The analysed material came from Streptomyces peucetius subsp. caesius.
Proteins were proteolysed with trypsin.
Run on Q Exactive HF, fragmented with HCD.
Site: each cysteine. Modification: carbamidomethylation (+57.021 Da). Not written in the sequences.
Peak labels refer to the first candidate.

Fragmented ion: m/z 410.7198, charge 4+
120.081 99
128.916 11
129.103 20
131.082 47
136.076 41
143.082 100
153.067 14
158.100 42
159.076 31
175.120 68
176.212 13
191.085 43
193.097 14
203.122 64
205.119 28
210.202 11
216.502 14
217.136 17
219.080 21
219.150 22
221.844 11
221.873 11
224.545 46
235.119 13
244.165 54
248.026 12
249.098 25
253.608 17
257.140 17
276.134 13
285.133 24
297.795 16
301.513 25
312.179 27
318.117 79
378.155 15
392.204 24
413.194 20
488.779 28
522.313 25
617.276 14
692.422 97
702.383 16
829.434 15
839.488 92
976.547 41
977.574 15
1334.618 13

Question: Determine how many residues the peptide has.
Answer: Its length is 14 residues.

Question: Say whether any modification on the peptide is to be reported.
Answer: The answer is no.

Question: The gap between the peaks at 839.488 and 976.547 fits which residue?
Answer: Gap of 137.059 observed, consistent with residue mass 137.059 for histidine (H).

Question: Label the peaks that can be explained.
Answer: F immonium (120.08) | y6 (692.42) | y7 (839.49) | y1 (175.12) | a2 (131.08) | y8 (976.55) | b2 (159.08) | y3++ (205.12) | y8++ (488.78) | y2 (312.18) | y4 (522.31) | y3-NH3 (392.20) | FQH internal (413.19)

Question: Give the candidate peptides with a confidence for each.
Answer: ASMVFQHFGLLPHR
Posterior probability: 0.99

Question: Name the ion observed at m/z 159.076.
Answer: The peak at m/z 159.076 is the ion b2, which here means the first 2 residues (AS), charge 1+.

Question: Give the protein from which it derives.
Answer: Glycine betaine/L-proline ABC transporter ATP-binding protein (OGH68_22455, A0ABY6IDD2), residues 172 to 185.

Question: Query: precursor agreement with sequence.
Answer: The m/z calculates to 410.7186, so the error is +2.9 ppm.

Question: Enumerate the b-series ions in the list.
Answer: b2.